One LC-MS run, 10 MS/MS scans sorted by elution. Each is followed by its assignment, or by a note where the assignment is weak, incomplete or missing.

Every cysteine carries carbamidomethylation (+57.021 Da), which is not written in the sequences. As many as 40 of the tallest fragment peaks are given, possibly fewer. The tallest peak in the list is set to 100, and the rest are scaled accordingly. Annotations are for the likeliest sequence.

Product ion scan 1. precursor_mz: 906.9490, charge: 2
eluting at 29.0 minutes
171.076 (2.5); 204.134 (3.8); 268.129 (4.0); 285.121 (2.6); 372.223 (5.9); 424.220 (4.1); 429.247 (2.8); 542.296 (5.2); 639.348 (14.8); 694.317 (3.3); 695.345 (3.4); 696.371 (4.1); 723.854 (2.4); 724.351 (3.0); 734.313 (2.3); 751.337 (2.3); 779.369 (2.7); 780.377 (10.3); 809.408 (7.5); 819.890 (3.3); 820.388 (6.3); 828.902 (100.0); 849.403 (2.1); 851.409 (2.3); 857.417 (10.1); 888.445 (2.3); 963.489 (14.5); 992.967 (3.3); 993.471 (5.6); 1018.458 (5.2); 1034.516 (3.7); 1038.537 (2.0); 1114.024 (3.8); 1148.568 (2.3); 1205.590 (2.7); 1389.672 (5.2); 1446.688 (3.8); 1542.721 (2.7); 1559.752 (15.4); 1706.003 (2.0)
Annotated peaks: no assignments
Potential peptides: unidentified
Neutral mass: 1811.883 Da

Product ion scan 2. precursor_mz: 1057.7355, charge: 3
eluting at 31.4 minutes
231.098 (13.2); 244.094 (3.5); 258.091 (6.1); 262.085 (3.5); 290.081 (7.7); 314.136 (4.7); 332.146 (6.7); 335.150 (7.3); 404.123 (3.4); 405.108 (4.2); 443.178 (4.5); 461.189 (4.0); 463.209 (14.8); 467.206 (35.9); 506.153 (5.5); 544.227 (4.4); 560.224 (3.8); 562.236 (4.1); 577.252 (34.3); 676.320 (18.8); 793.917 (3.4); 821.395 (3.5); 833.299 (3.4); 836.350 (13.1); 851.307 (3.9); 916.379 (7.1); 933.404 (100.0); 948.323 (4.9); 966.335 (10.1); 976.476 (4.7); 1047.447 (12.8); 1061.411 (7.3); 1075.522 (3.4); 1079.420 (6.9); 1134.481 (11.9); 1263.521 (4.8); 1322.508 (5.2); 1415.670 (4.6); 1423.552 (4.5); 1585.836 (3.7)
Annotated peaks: no assignments
Potential peptides: unidentified
Neutral mass: 3170.185 Da

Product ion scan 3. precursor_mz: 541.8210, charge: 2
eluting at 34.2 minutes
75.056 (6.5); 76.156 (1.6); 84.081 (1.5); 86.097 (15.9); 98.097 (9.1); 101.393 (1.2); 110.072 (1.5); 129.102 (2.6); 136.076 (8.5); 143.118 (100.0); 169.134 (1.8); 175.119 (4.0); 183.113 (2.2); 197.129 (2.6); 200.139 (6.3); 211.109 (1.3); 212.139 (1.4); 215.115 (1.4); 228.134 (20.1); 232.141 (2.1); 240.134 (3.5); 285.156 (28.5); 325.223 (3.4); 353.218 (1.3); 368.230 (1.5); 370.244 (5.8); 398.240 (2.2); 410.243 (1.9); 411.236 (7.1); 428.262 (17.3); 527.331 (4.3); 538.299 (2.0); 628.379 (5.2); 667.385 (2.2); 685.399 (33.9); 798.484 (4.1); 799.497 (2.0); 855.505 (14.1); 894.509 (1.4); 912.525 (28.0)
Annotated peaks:
84.081: Imm-K-NH3
86.097: Imm-L/I
129.102: y1-H2O
285.156: b3
370.244: a4
398.240: b4
411.236: b8-H2O(2+)
628.379: y5
685.399: y6
798.484: y7
Potential peptides:
1. NAVLGQKQPK (60%)
Neutral mass: 1081.627 Da

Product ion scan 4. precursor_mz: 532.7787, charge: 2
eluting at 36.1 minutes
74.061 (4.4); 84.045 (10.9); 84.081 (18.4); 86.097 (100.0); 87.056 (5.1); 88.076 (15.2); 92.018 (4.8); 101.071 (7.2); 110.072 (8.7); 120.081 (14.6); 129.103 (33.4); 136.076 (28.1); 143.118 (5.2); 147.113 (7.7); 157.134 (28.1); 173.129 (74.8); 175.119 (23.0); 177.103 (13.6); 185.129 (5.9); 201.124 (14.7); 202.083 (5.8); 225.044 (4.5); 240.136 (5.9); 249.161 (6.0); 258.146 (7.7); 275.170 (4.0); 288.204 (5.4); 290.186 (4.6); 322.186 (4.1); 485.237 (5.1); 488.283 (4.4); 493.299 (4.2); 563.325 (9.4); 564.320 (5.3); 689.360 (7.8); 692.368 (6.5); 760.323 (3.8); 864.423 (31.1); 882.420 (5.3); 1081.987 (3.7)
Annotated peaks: no assignments
Potential peptides: unidentified
Neutral mass: 1063.543 Da

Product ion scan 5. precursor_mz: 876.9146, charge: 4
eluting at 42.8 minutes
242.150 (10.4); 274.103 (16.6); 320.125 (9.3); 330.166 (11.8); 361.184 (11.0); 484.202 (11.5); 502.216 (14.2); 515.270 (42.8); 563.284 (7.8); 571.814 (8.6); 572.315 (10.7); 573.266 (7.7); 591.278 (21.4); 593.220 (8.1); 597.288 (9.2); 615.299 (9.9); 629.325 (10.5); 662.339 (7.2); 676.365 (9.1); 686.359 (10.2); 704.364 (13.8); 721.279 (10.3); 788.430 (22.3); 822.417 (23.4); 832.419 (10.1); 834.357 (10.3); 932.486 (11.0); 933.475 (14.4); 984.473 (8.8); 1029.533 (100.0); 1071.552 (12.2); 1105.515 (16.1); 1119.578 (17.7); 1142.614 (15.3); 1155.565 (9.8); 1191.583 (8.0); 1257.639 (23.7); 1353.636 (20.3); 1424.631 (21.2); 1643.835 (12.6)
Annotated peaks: no assignments
Potential peptides: unidentified
Neutral mass: 3503.629 Da

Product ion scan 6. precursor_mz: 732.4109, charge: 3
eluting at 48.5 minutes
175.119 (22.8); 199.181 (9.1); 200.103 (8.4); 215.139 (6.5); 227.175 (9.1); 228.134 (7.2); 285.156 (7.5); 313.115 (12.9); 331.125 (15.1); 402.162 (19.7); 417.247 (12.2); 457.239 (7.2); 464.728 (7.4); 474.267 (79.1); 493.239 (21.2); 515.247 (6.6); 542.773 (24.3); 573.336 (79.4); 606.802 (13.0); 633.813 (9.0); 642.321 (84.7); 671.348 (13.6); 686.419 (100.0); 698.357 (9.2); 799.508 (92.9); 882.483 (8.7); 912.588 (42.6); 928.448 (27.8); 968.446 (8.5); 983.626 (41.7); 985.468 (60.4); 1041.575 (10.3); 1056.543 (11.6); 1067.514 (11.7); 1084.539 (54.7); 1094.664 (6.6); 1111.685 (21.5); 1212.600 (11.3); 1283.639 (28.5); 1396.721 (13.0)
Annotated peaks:
175.119: y1
515.247: b5
1041.575: y19(2+)
Potential peptides:
1. LANSEPVGTQTAKIQQQIIR (40%)
Neutral mass: 2194.211 Da

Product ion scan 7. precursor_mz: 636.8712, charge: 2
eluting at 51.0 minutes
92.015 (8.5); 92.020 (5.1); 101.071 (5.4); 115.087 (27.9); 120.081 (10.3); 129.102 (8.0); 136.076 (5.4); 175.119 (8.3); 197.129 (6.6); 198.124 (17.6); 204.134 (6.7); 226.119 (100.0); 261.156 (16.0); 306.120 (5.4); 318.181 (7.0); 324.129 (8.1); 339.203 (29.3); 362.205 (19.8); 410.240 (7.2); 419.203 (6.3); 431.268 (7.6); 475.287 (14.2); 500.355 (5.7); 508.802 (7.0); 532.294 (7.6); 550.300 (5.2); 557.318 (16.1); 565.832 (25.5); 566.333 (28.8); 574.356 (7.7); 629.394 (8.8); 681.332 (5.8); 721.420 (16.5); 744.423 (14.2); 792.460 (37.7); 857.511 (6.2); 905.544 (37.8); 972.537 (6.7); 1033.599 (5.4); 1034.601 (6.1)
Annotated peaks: no assignments
Potential peptides: no reliable match
Neutral mass: 1271.728 Da

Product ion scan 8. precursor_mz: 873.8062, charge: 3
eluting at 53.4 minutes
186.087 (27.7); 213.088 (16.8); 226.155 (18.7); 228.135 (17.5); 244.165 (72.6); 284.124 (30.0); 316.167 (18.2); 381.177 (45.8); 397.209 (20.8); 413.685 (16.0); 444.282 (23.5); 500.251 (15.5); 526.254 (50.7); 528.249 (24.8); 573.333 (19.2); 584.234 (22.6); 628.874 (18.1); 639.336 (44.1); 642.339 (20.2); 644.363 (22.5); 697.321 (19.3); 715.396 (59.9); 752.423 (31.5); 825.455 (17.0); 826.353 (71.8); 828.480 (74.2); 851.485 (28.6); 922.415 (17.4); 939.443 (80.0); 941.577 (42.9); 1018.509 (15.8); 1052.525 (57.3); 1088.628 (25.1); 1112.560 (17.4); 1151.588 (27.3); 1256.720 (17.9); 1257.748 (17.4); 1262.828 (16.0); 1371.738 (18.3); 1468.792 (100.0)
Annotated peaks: no assignments
Potential peptides: not identified
Neutral mass: 2618.397 Da

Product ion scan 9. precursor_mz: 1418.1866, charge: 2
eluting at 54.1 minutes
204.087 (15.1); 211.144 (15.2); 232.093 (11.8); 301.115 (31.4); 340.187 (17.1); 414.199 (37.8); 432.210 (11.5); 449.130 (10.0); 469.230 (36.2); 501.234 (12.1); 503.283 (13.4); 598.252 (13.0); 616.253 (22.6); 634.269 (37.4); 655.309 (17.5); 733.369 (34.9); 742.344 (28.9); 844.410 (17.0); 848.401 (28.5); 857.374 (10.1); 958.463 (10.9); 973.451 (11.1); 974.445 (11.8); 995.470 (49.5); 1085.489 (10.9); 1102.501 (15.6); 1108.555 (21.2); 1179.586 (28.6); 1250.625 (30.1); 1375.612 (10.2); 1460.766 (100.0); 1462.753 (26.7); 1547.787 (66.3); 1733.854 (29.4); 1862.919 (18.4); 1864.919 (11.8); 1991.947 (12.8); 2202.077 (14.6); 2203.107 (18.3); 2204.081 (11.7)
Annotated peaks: no assignments
Potential peptides: no confident match
Neutral mass: 2834.359 Da

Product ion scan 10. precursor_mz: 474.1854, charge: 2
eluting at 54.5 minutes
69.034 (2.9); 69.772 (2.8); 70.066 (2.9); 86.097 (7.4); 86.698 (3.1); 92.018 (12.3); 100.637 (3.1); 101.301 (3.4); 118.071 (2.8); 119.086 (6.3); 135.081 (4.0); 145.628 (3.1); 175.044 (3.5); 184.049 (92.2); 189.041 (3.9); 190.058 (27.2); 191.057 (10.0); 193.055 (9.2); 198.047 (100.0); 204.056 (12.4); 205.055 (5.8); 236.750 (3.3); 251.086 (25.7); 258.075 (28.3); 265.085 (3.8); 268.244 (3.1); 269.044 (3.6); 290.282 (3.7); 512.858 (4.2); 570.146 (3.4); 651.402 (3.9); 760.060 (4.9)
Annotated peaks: no assignments
Potential peptides: unidentified
Neutral mass: 946.356 Da

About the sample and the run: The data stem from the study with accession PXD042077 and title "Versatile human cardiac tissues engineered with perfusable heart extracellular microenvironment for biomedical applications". The sample was obtained from Sus scrofa domesticus. Decellularized porcine heart extracellular matrix (HEM) hydrogel, used as a scaffold for engineered human cardiac tissues, was profiled by bottom-up proteomics. The design tests reproducibility across production batches from one donor (A#1–A#3) and across different donor hearts (A, B, C). Protease for the digest: trypsin. Peptides were fragmented with HCD and the spectra were recorded on Q Exactive HF.